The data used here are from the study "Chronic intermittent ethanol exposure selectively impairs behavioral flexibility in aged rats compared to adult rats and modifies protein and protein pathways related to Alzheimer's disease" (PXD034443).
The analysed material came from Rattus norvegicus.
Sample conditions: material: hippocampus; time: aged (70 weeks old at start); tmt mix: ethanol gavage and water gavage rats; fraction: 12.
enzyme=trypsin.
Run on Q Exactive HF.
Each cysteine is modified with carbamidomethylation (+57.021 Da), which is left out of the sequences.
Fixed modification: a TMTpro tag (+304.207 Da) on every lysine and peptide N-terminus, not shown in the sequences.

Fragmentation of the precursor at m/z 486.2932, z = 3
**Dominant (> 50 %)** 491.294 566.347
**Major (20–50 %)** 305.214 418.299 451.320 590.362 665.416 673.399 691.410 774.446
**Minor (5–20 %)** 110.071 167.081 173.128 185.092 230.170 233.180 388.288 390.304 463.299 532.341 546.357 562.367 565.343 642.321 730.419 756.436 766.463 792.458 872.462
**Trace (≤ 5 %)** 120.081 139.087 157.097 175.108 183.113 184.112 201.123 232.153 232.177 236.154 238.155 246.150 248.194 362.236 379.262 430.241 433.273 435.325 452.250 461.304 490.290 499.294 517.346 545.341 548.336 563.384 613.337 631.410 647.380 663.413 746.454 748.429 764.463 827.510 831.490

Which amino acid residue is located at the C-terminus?
K, lysine.

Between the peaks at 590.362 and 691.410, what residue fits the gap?
Here the gap is 101.048, a match for threonine (T) with its residue mass of 101.048.

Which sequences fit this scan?
WVTTVDK [high]

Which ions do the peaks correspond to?
451.320: y1
566.347: y2
665.416: y3
766.463: y4
491.294: b1
590.362: b2
691.410: b3
792.458: b4
548.336: y2-H2O
673.399: b3-H2O
774.446: b4-H2O
463.299: a1
562.367: a2
663.413: a3
764.463: a4
173.128: internal VT-CO
183.113: internal VT-H2O
201.123: internal VT
305.214: whole tag

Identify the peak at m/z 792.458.
The identity of the m/z 792.458 peak is b4: the first 4 residues (WVTT), charge 1+.

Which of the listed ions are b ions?
b1, b2, b3 and b4.

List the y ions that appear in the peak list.
y1, y2, y3 and y4.